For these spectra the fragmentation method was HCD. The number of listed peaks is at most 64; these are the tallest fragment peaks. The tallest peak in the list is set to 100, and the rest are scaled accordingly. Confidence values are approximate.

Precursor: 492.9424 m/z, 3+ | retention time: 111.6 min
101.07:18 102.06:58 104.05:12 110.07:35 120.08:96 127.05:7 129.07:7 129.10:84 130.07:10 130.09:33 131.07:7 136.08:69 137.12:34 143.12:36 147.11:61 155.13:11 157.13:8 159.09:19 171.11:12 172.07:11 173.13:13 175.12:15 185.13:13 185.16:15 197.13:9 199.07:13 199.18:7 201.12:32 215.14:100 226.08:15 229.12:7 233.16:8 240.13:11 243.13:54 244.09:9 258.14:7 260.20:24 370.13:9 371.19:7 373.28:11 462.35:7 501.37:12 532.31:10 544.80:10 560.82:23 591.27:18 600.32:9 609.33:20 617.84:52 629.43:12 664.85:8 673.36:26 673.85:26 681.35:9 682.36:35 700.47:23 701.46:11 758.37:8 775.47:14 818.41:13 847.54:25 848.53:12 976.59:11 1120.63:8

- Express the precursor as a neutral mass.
  By the relation M = (m/z − 1.00728) × 3, M is 1475.805 Da.

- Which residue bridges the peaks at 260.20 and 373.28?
  The gap amounts to 113.08; the matching residue is leucine or isoleucine (L/I) at residue mass 113.08.

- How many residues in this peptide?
  Number of residues: 13.

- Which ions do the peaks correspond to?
  215.14,a2
120.08,imm. F
129.10,y1-H2O
147.11,y1
102.06,imm. E
243.13,b2
617.84,y11^2
682.36,y12^2
130.09,y1-NH3
673.85,y12-NH3^2
673.36,y12-H2O^2
847.54,y7
260.20,y2
560.82,y10^2
700.47,y6
609.33,y11-NH3^2
101.07,imm. Q
226.08,internal EN-H2O
501.37,y4
629.43,y5
172.07,internal NG
976.59,y8
373.28,y3
532.31,y9^2
244.09,internal EN
1120.63,y10

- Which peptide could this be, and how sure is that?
  IENGSEFAQKLLK
Confidence in the match: 99%
Other candidates: none in contention

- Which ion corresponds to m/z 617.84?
  At m/z 617.84 the ion is y11^2, which denotes the last 11 residues (NGSEFAQKLLK), charge 2+.

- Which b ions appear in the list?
  b2.

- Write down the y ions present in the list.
  y1, y2, y3, y4, y5, y6, y7, y8, y9, y10, y11 and y12.

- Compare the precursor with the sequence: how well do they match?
  A theoretical m/z of 492.9401 puts the error at +4.7 ppm.